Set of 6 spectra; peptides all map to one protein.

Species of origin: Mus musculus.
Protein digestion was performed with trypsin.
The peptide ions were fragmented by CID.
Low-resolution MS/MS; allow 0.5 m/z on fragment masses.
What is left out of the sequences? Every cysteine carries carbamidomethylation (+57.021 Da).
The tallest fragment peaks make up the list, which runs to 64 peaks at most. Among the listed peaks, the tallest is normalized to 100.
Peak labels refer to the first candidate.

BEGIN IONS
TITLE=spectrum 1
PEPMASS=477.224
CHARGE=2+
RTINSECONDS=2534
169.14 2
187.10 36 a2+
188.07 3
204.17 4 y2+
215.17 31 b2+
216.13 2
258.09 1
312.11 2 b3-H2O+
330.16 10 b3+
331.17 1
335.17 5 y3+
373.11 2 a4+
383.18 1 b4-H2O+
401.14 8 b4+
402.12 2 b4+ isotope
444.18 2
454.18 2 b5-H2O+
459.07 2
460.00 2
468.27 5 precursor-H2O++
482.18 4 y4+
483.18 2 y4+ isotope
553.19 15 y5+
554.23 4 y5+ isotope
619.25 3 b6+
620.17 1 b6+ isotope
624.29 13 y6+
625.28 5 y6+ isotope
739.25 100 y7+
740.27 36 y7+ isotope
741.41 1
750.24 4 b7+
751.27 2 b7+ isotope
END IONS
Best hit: DVDAAFMGK
How sure: 99%

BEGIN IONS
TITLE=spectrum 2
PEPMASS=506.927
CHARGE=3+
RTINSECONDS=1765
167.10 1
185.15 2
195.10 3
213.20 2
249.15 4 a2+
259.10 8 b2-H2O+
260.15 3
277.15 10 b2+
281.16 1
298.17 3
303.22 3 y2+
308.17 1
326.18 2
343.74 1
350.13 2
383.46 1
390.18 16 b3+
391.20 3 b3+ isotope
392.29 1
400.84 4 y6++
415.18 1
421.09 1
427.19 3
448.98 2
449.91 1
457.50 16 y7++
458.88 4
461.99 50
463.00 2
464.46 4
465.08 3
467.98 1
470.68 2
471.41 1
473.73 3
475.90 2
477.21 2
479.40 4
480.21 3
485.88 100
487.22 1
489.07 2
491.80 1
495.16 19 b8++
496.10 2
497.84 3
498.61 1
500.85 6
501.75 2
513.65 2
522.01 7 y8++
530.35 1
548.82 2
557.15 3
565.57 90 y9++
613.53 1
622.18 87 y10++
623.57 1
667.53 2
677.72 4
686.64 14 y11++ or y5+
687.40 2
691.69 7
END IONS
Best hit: M[+15.9949]EISELNRNIQR
How sure: 99%

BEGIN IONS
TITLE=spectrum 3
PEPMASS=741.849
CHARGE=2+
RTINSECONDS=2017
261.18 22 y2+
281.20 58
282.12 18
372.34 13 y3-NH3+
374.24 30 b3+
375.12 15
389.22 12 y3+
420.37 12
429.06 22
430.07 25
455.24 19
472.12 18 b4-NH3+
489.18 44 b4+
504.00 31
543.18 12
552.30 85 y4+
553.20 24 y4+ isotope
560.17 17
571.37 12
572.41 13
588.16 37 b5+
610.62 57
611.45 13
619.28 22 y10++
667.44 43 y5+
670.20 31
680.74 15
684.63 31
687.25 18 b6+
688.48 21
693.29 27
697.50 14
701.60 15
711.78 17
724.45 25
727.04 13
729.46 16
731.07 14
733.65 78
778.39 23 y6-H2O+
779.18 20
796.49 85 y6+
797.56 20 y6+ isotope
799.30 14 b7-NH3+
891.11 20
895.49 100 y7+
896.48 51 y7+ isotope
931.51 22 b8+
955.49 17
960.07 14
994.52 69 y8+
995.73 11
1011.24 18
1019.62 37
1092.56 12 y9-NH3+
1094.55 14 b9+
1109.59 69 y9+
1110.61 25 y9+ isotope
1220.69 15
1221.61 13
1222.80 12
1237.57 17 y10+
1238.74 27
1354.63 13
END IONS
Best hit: NMQDVVEDYKNK
How sure: 99%

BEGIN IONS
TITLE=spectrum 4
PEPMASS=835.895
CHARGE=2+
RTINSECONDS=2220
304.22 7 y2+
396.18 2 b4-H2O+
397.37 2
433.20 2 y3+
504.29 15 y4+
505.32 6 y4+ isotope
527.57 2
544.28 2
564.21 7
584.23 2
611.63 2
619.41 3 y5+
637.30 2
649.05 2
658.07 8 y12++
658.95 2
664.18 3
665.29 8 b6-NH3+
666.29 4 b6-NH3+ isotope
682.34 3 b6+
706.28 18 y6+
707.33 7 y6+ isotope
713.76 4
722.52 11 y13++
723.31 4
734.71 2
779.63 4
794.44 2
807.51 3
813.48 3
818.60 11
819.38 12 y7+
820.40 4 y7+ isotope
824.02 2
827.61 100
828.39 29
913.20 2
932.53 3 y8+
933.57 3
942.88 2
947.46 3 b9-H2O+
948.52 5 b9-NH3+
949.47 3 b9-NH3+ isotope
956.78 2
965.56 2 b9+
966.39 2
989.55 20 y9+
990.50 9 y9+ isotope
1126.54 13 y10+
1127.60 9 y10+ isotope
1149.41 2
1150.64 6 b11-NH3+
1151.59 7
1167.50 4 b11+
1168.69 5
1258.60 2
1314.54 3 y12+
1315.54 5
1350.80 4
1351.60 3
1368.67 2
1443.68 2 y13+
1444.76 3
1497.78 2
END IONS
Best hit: QVEGMHGLISDAEER
How sure: 99%

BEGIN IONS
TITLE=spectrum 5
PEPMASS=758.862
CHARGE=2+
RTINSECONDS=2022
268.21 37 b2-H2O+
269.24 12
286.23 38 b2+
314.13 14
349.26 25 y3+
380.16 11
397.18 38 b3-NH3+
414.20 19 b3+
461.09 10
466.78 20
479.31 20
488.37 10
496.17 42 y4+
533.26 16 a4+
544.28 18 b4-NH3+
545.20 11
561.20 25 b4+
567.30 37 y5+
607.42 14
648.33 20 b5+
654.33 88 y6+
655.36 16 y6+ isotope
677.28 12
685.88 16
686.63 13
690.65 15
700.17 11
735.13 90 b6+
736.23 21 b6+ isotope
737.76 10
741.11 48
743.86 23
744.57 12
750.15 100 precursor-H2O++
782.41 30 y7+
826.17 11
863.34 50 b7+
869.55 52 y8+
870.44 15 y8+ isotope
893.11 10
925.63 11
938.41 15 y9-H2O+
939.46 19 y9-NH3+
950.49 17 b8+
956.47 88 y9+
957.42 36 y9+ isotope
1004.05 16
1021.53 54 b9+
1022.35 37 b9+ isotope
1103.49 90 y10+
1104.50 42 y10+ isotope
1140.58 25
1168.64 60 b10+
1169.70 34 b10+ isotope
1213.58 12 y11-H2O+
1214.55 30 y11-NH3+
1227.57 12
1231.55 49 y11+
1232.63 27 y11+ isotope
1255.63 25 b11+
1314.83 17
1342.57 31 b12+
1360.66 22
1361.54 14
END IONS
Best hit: [+42.0106]-SRQFSSQSAFSSR
How sure: 99%

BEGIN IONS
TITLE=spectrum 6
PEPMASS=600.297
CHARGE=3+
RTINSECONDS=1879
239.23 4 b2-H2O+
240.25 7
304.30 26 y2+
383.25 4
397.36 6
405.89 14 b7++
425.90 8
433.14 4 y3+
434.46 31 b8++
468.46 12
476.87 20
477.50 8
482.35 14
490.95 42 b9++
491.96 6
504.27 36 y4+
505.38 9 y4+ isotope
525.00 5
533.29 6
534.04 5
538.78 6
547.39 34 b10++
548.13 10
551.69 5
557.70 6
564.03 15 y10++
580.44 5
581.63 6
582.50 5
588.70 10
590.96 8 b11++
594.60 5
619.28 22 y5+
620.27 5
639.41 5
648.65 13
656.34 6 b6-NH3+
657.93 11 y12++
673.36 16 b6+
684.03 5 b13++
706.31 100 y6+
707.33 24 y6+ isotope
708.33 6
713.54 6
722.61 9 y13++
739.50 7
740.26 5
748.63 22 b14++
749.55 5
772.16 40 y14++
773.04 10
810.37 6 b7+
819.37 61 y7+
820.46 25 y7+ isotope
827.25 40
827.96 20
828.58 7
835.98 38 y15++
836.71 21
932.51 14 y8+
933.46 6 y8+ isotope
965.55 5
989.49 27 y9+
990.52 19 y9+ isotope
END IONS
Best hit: KQVEGMHGLISDAEER
How sure: 99%

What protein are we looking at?
Keratin, type II cytoskeletal 1b (Krt77, Q6IFZ6).

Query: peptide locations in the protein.
SRQFSSQSAFSSR (2-14), NMQDVVEDYKNK (245-256), DVDAAFMGK (277-285), MEISELNRNIQR (383-394), KQVEGMHGLISDAEER (404-419), QVEGMHGLISDAEER (405-419).

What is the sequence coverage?
11%, that is 62 of 572 residues.